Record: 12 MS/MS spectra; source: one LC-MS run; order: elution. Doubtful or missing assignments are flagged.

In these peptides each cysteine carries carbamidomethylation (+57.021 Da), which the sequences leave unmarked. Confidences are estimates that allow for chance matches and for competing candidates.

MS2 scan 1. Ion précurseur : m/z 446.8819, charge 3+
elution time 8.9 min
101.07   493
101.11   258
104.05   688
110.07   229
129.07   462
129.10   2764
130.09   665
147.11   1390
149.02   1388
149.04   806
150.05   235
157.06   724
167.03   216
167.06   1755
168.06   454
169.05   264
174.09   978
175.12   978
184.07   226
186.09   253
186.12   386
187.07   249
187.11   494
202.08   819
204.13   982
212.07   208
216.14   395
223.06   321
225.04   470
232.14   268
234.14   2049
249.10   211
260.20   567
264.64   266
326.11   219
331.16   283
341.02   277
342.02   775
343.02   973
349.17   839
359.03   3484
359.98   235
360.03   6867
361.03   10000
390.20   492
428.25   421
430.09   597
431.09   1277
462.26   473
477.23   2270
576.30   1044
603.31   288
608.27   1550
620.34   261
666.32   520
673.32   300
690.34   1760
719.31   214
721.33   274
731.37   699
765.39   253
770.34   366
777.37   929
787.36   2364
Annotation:
- 147.11: y1 +K
- 204.13: y2 +G
- 390.20: y4 +GE
- 477.23: y5 +S
- 608.27: y6 +M
- 603.31: b6
- 731.37: b7 +Q
- 129.10: y1-H2O
- 130.09: y1-NH3
- 186.12: y2-H2O
- 187.11: y2-NH3
- 719.31: y7-NH3
- 264.64: b5-H2O^2+
- 101.11: a1
- 101.07: Imm-Q
- 104.05: Imm-M
Interpretation: KTTQSGQMSGEGK [99%]

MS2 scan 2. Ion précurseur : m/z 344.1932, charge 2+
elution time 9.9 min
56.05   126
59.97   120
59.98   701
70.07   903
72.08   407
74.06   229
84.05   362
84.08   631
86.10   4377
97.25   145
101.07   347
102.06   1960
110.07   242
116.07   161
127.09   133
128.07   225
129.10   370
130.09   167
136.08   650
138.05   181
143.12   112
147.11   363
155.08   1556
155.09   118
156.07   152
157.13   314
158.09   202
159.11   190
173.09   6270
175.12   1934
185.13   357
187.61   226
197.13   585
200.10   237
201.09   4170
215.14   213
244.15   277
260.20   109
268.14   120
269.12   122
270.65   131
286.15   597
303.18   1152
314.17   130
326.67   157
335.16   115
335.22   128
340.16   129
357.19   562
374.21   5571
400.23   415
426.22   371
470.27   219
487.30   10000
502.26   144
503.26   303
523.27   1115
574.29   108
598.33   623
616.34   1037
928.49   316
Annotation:
- 175.12: y1 +R
- 303.18: y3 +AG
- 374.21: y4 +A
- 187.61: y4^2+
- 487.30: y5 +L
- 244.15: y5^2+
- 616.34: y6 +E
- 201.09: b2 +AE
- 314.17: b3 +L
- 158.09: y1-NH3
- 286.15: y3-NH3
- 357.19: y4-NH3
- 470.27: y5-NH3
- 598.33: y6-H2O
- 173.09: a2
- 157.13: int. LA-CO
- 185.13: int. LA
- 200.10: int. AAG
- 84.05: Imm-E-H2O
- 86.10: Imm-L/I
- 102.06: Imm-E
Interpretation: AELAAGR [95%]

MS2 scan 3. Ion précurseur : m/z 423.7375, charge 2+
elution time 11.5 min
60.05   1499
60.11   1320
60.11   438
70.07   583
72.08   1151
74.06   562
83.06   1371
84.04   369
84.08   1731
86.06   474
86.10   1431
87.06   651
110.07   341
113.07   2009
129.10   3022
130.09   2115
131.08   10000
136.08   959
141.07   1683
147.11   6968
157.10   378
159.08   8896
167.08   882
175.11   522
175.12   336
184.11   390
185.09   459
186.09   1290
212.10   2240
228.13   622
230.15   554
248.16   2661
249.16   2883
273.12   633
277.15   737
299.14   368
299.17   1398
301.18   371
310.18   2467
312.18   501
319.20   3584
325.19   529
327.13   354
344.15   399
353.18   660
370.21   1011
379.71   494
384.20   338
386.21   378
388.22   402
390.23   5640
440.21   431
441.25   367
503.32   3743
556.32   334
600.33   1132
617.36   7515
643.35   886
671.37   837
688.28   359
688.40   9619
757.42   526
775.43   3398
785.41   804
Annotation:
- 147.11: y1 +K
- 248.16: y2 +T
- 319.20: y3 +A
- 390.23: y4 +A
- 503.32: y5 +L
- 617.36: y6 +N
- 688.40: y7 +A
- 775.43: y8 +S
- 388.22: y8^2+
- 159.08: b2 +AS
- 344.15: b4 +AN
- 129.10: y1-H2O
- 130.09: y1-NH3
- 230.15: y2-H2O
- 301.18: y3-H2O
- 600.33: y6-NH3
- 671.37: y7-NH3
- 757.42: y8-H2O
- 379.71: y8-NH3^2+
- 141.07: b2-H2O
- 212.10: b3-H2O
- 327.13: b4-NH3
- 440.21: b5-NH3
- 131.08: a2
- 186.09: int. AN
- 228.13: int. NL
- 273.12: int. SAN
- 299.17: int. ANL
- 370.21: int. ANLA
- 386.21: int. SANL
- 60.05: Imm-S
- 74.06: Imm-T
- 84.08: Imm-K-NH3
- 86.10: Imm-L/I
- 87.06: Imm-N
Interpretation: ASANLAATK [99%]

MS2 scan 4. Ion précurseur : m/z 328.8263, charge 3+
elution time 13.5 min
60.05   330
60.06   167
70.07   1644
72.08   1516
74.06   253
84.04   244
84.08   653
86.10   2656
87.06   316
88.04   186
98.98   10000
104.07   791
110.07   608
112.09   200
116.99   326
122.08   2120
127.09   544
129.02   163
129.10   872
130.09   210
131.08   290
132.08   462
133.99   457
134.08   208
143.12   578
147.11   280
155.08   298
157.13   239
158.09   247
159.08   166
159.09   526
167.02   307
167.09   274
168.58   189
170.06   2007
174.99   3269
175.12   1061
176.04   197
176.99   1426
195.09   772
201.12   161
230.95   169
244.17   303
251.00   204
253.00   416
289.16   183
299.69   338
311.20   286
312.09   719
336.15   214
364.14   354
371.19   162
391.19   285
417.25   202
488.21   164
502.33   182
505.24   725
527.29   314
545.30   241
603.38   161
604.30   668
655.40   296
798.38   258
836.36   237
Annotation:
- 175.12: y1 +R
- 391.19: y3 +TD
- 505.24: y4 +N
- 604.30: y5 +V
- 371.19: y6^2+ +H
- 798.38: y7 +G
- 158.09: y1-NH3
- 488.21: y4-NH3
- 72.08: Imm-V
- 74.06: Imm-T
- 87.06: Imm-N
- 88.04: Imm-D
- 110.07: Imm-H
- 112.09: Imm-R-NH3
- 159.09: Imm-W
Interpretation: WGHVNTDR [90%]

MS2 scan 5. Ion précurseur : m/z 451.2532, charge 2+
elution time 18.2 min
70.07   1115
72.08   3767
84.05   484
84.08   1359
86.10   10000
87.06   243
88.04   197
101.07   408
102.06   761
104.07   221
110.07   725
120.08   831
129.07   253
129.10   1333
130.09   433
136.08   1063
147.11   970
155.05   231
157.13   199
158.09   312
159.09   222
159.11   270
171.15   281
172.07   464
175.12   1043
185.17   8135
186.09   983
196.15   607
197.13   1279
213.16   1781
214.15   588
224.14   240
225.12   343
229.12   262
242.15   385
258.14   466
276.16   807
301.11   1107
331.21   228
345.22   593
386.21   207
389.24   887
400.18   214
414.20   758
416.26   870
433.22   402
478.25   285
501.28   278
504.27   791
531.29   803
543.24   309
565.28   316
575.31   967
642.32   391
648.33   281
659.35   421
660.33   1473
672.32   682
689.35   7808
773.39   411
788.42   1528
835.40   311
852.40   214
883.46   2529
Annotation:
- 147.11: y1 +K
- 276.16: y2 +E
- 389.24: y3 +I
- 504.27: y4 +D
- 575.31: y5 +A
- 689.35: y6 +N
- 788.42: y7 +V
- 213.16: b2 +LV
- 129.10: y1-H2O
- 130.09: y1-NH3
- 258.14: y2-H2O
- 672.32: y6-NH3
- 185.17: a2
- 158.09: int. NA-CO
- 186.09: int. NA
- 229.12: int. DI
- 301.11: int. NAD
- 400.18: int. VNAD
- 414.20: int. NADI
- 72.08: Imm-V
- 84.05: Imm-E-H2O
- 84.08: Imm-K-NH3
- 86.10: Imm-L/I
- 87.06: Imm-N
- 88.04: Imm-D
- 102.06: Imm-E
Interpretation: LVNADIEK [75%] / LVNADLEK [25%]

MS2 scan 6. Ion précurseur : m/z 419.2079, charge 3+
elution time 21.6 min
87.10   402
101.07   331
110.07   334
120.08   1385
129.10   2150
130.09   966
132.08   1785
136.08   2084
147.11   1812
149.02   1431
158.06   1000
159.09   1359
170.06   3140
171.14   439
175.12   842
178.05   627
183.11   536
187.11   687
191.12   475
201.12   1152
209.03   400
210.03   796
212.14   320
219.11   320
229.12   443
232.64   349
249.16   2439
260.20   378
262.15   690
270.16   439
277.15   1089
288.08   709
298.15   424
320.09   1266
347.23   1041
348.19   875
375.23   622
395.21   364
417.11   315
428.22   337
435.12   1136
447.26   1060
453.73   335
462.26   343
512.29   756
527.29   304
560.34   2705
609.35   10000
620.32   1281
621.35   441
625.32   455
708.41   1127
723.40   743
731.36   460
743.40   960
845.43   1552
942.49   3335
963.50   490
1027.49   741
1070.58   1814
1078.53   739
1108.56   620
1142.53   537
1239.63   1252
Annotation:
- 175.12: y1 +R
- 262.15: y2 +S
- 375.23: y3 +I
- 512.29: y4 +H
- 609.35: y5 +P
- 708.41: y6 +V
- 428.22: y7^2+ +M(+15.99)
- 1027.49: y9 +GD
- 1142.53: y10 +D
- 229.12: b2 +ID
- 963.50: y9-CH4SO
- 1078.53: y10-CH4SO
- 201.12: a2
- 288.08: int. DGD
- 320.09: int. GDM(+15.99)
- 435.12: int. DGDM(+15.99)
- 110.07: Imm-H
Interpretation: IDGDM(+15.99)VPHISR [99%]

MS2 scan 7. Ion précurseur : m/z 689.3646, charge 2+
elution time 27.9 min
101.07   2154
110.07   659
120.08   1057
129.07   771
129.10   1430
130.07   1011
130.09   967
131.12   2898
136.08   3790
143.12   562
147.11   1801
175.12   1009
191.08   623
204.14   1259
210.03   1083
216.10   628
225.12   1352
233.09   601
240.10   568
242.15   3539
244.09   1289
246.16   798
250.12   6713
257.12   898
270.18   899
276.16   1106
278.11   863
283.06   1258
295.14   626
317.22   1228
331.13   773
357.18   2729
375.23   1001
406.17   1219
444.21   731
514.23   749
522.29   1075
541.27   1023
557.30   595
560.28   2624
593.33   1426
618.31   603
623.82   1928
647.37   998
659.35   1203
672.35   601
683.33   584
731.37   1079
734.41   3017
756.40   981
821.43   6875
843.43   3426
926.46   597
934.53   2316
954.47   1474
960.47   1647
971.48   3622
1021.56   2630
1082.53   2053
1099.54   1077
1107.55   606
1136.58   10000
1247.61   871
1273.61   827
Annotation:
- 147.11: y1 +K
- 204.14: y2 +G
- 317.22: y3 +L
- 647.37: y7
- 734.41: y8 +S
- 821.43: y9 +S
- 934.53: y10 +L
- 1021.56: y11 +S
- 1136.58: y12 +D
- 242.15: b2 +IQ
- 357.18: b3 +D
- 444.21: b4 +S
- 557.30: b5 +L
- 731.37: b7 +SS
- 129.10: y1-H2O
- 130.09: y1-NH3
- 560.28: y12-NH3^2+
- 1247.61: y13-NH3
- 623.82: y13-H2O^2+
- 225.12: b2-NH3
- 216.10: int. QD-CO
- 244.09: int. QD
- 331.13: int. QDS
- 101.07: Imm-Q
Interpretation: IQDSLSSTASALGK [99%]

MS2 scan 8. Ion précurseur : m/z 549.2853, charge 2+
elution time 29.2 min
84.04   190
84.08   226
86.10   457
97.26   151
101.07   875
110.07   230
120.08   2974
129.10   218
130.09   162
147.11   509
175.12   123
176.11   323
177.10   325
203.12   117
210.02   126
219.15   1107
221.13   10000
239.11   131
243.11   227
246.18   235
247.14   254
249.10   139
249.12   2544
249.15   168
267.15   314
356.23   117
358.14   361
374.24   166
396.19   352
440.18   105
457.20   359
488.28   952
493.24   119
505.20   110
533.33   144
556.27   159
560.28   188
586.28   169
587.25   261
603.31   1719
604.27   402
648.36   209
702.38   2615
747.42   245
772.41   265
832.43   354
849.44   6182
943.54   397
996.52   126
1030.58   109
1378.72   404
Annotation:
- 147.11: y1 +K
- 246.18: y2 +V
- 374.24: y3 +Q
- 488.28: y4 +N
- 603.31: y5 +D
- 702.38: y6 +V
- 849.44: y7 +F
- 996.52: y8 +F
- 249.12: b2 +TF
- 396.19: b3 +F
- 129.10: y1-H2O
- 130.09: y1-NH3
- 356.23: y3-H2O
- 586.28: y5-NH3
- 832.43: y7-NH3
- 221.13: a2
- 219.15: int. FV-CO
- 243.11: int. NQ
- 247.14: int. FV
- 358.14: int. DNQ
- 457.20: int. VDNQ
- 84.04: Imm-Q-NH3
- 84.08: Imm-K-NH3
- 101.07: Imm-Q
- 120.08: Imm-F
Interpretation: TFFVDNQVK [99%]

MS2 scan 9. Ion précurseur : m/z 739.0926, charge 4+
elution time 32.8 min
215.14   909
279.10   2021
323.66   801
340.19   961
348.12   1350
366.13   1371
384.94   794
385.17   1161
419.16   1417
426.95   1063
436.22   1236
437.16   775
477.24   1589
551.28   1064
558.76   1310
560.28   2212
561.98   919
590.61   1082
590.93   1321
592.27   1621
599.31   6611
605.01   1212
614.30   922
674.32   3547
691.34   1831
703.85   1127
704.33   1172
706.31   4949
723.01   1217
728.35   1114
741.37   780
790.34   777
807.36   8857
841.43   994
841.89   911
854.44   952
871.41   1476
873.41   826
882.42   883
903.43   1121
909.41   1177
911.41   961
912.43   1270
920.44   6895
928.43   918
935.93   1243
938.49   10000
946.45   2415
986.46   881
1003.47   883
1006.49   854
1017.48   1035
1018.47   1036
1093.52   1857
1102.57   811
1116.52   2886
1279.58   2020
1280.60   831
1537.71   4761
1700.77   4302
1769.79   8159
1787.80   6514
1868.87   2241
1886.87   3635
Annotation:
- 477.24: y4
- 592.27: y5 +D
- 706.31: y6 +N
- 807.36: y7 +T
- 920.44: y8 +L
- 703.85: b12^2+
- 1537.71: b13 +M
- 1700.77: b14 +Y
- 1787.80: b15 +S
- 1886.87: b16 +V
- 1003.47: y9-CH4SO
- 841.89: b14-H2O^2+
- 1769.79: b15-H2O
- 1868.87: b16-H2O
- 215.14: int. LT
Interpretation: KLHDELTGHM(+15.99)LDMYSVM(+15.99)LTNDNTSR [75%] / KLHDELTGHMLDM(+15.99)YSVM(+15.99)LTNDNTSR [10%]

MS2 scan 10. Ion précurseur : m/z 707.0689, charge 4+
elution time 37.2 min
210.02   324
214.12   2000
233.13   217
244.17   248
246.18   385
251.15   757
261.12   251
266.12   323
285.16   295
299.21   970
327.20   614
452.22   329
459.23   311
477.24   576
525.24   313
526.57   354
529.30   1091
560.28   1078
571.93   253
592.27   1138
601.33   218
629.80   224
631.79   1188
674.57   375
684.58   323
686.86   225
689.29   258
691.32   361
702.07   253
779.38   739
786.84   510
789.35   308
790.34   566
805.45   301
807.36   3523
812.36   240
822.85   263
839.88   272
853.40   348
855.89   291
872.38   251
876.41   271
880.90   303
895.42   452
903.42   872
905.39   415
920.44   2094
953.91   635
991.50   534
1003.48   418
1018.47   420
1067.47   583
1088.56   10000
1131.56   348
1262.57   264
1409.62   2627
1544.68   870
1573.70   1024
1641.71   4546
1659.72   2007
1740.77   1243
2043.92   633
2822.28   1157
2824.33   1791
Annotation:
- 477.24: y4
- 592.27: y5 +D
- 807.36: y7 +TN
- 920.44: y8 +L
- 1067.47: y9 +M(+15.99)
- 251.15: b2 +LH
- 452.22: b8^2+
- 1262.57: b11 +MLD
- 631.79: b11^2+
- 1409.62: b12 +M(+15.99)
- 786.84: b13^2+ +Y
- 1659.72: b14 +S
- 459.23: y4-H2O
- 689.29: y6-NH3
- 789.35: y7-H2O
- 1003.48: y9-CH4SO
- 525.24: y9-H2O^2+
- 1641.71: b14-H2O
- 1740.77: b15-H2O
- 233.13: int. M(+15.99)L-CO
- 261.12: int. M(+15.99)L
Interpretation: LHDELTGHMLDM(+15.99)YSVM(+15.99)LTNDNTSR [90%]

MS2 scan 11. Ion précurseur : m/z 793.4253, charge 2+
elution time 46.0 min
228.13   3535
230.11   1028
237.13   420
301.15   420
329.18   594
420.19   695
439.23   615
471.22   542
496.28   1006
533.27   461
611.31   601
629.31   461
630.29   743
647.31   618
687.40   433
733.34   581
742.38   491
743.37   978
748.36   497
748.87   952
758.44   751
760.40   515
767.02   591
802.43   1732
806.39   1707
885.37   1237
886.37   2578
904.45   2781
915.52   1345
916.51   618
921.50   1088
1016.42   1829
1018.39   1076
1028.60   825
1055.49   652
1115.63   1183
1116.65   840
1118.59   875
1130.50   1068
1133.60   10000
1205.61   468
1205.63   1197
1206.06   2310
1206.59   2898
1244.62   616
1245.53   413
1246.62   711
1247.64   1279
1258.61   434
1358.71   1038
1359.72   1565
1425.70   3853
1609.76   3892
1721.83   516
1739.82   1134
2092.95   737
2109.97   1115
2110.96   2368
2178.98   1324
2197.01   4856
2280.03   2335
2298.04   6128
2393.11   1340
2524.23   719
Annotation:
- 687.40: y6
- 802.43: y7 +D
- 915.52: y8 +I
- 1028.60: y9 +L
- 1115.63: y10 +S
- 1358.71: y12 +NE
- 228.13: b2 +NL
- 471.22: b4 +NE
- 1359.72: y12 isotope
Interpretation: NLNESLIDLQELGK [90%]

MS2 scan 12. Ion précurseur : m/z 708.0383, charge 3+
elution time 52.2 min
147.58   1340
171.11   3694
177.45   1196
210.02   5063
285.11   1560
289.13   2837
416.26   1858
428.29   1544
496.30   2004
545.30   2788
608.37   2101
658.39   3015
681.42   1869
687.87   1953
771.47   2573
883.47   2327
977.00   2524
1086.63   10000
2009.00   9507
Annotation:
- 416.26: y4
- 545.30: y5 +E
- 658.39: y6 +I
- 771.47: y7 +L
- 1086.63: y10 +PFA
- 687.87: y12^2+ +CK
- 883.47: y15^2+ +DYL
- 2009.00: y18 +GAD
- 171.11: b2 +LG
- 289.13: int. CK
Interpretation: LGADDYLCKPFALIEVAAR [99%]

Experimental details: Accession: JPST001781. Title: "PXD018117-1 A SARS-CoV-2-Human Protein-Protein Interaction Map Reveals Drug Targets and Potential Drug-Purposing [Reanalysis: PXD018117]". Digested with trypsin. The experiment used Q Exactive Plus as its mass spectrometer.